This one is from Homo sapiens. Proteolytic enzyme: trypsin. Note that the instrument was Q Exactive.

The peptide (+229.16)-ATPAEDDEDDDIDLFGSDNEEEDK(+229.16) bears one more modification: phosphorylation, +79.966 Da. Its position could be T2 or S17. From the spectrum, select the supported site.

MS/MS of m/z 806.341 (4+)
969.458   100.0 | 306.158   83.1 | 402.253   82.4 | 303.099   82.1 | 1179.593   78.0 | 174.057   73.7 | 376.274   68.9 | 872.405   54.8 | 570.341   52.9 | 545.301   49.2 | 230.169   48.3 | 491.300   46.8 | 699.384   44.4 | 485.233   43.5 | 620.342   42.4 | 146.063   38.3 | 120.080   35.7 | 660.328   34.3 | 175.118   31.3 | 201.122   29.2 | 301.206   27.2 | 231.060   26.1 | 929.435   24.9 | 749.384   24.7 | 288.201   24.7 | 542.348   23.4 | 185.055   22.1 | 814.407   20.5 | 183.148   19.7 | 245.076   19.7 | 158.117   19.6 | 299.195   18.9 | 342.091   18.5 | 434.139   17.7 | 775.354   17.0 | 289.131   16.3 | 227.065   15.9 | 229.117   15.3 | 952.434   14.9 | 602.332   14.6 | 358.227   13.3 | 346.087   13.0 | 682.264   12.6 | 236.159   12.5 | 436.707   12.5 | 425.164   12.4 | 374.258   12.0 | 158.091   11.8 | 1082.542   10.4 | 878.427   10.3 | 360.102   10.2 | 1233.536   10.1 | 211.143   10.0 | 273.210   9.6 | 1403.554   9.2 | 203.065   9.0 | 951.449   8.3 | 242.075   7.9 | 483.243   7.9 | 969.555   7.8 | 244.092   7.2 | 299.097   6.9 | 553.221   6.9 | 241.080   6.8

The modification is located at S17, i.e. (+229.16)-ATPAEDDEDDDIDLFGS(+79.97)DNEEEDK(+229.16). The assignment to S17 agrees with b2 at 402.253, b4 at 570.341 and b5 at 699.384, while the assignment to T2 does not.

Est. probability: 0.99
Fragment matches: 120.080 is immonium F, 230.169 is tag ion, 273.210 is a1, 301.206 is b1, 342.091 is internal EDD-H2O, 346.087 is internal DDD, 360.102 is internal EDD, 374.258 is a2, 376.274 is y1, 402.253 is b2, 491.300 is y2, 542.348 is a4, 570.341 is b4, 602.332 is y3-H2O, 620.342 is y3, 699.384 is b5, 749.384 is y4, 814.407 is b6, 878.427 is y5, 929.435 is b7, 1233.536 is y9-H3PO4, 1403.554 is b11